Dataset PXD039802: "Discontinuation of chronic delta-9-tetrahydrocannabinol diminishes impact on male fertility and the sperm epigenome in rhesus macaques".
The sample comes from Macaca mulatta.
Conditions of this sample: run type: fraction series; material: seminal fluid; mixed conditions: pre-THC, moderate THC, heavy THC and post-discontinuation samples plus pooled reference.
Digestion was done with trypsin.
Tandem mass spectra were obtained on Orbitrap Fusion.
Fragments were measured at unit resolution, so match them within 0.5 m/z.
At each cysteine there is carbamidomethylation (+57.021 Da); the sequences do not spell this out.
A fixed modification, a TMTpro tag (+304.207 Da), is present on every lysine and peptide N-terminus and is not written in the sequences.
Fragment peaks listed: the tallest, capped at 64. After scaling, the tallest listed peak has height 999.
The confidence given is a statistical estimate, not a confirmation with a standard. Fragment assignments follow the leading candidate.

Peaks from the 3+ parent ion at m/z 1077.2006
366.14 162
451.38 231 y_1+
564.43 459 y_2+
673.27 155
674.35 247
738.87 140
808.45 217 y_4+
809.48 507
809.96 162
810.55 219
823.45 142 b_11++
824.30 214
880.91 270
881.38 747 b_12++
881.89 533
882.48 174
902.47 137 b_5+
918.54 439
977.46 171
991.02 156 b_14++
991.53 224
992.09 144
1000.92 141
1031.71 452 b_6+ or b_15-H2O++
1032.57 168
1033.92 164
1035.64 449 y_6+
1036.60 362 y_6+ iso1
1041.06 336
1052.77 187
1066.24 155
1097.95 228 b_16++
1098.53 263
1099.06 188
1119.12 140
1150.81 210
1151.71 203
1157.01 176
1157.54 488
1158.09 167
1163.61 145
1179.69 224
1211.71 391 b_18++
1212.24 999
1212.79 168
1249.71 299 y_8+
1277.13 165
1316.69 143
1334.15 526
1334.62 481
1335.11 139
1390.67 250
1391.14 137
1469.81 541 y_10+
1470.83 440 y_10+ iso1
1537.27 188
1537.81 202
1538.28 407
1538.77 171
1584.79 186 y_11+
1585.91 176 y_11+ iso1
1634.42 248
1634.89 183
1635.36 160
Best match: SFSYIEFHCGIDGYVDNIEDLK
Match probability: 90%
Next best: none close
Elemental formula: C134[13C]14H219N29[15N]4O45S
Calculated monoisotopic mass: 3228.5935 Da
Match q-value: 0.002
Protein: Epididymal protein 3A (EDDM3A, F7AJB1)
Position in protein: 119-140
Organism: Macaca mulatta